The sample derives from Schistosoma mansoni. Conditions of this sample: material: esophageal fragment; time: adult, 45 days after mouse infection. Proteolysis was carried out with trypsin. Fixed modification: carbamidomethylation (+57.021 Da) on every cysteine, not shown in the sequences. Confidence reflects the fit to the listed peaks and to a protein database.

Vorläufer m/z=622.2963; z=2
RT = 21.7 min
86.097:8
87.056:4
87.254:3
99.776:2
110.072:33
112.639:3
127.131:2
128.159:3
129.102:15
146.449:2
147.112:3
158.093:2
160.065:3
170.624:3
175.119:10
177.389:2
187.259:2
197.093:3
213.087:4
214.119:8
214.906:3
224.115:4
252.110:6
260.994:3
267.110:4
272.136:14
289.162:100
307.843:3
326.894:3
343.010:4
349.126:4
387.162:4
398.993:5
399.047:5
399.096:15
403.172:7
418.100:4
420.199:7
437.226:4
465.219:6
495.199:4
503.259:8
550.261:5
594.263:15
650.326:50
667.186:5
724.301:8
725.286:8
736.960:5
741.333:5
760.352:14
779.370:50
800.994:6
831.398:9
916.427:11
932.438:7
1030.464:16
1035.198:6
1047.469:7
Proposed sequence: VNNHEFVDNR (99%)
Monoisotopic mass: 1242.5741 Da | Share of listed intensity explained: 65% | Protein: Ubiquitin associated protein 2 (A0A5K4F6F3) | Species: Schistosoma mansoni | Order not shown by the fragments: V1-N2, V7-D8
Annotation: 289.16 y2+, 779.37 y6+, 650.33 y5+, 110.07 immonium H, 1030.46 y8+, 594.26 b5+, 272.14 y2-NH3+, 916.43 y7+, 175.12 y1+, 214.12 b2+, 724.30 b6-NH3+, 503.26 y4+, 252.11 internal NH, 465.22 b4+, 741.33 b6+, 224.12 internal NH-CO, 87.06 immonium N, 437.23 a4+, 387.16 y3-NH3+, 267.11 internal HE, 197.09 b2-NH3+, 158.09 y1-NH3+